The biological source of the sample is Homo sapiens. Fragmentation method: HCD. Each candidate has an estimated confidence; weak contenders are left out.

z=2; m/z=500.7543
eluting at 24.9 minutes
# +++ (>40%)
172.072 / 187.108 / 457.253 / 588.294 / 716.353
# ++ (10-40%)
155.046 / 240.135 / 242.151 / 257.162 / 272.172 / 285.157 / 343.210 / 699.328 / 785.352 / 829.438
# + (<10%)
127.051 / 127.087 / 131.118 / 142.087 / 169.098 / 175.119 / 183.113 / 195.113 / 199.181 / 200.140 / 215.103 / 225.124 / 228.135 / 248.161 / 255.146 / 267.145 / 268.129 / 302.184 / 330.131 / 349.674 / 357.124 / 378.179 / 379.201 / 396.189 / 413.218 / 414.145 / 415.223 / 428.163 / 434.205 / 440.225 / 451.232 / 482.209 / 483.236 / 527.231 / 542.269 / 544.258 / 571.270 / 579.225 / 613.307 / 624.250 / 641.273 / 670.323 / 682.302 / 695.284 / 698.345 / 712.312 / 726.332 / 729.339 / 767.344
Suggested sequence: GNIQMNAPR
Reliability: confident, 99%
Mods: none
Elemental formula: C40H69N15O13S
Precursor error: +2.0 ppm
Intensity explained: 72%
Backbone bonds with an ion: 7 of 8
Source protein: Calcium-activated chloride channel regulator 2 (CLCA2, Q9UQC9)
Protein positions: 719-727
Measured neutral mass: 999.494 Da
Matched peaks:
m/z 155.046: b2-NH3
m/z 169.098: internal AP
m/z 172.072: b2
m/z 175.119: y1
m/z 200.140: internal NI-CO
m/z 228.135: internal NI
m/z 242.151: internal IQ
m/z 255.146: y2-NH3
m/z 257.162: a3
m/z 267.145: b3-H2O
m/z 268.129: b3-NH3
m/z 272.172: y2
m/z 285.157: b3
m/z 343.210: y3
m/z 396.189: b4-NH3
m/z 413.218: b4
m/z 415.223: y7^2
m/z 440.225: y4-NH3
m/z 457.253: y4
m/z 527.231: b5-NH3
m/z 544.258: b5
m/z 571.270: y5-NH3
m/z 588.294: y5
m/z 641.273: b6-NH3
m/z 699.328: y6-NH3
m/z 712.312: b7-NH3
m/z 716.353: y6
m/z 729.339: b7
m/z 829.438: y7